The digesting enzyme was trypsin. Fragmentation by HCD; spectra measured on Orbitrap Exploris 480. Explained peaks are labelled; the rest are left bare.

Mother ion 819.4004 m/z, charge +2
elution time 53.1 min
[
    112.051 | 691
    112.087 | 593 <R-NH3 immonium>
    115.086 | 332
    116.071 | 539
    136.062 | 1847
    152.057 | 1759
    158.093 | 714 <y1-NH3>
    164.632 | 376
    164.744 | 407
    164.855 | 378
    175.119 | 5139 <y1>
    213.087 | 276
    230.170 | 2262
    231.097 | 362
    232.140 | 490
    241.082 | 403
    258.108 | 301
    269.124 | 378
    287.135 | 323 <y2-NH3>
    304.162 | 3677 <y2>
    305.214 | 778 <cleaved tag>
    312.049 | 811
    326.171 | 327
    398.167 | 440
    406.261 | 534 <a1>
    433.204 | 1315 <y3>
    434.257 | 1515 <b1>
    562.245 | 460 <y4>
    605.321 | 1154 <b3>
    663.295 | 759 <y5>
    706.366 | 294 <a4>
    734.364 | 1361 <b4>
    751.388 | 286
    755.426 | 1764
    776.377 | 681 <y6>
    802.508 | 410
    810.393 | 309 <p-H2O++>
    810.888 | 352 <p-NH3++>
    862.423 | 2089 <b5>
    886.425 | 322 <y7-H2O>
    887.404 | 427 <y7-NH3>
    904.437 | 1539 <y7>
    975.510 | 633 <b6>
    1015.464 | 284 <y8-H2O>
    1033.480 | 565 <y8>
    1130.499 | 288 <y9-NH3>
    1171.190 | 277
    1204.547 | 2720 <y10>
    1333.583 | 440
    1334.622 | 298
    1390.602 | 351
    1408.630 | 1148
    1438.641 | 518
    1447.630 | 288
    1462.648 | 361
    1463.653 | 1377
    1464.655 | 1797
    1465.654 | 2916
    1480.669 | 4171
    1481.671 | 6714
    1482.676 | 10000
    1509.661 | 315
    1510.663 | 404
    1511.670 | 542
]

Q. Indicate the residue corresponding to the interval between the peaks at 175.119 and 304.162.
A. A difference of 129.043 is observed; it matches glutamate (E), residue mass 129.043.

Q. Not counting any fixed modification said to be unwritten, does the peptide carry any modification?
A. Yes, the peptide carries a TMTpro tag on the N-terminus.

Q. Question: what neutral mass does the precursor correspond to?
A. Evaluating 2 × (m/z − 1.00728) gives 1636.786 Da.

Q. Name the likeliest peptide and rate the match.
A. {"(tmtpro)-EGNEQLTEEER": "99%"}

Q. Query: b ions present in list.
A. b1, b3, b4, b5 and b6.

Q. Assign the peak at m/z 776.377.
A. That peak, m/z 776.377, is y6: the last 6 residues (LTEEER), charge 1+.

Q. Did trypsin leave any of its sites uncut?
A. No.

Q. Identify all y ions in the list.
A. y1, y2, y3, y4, y5, y6, y7, y8 and y10.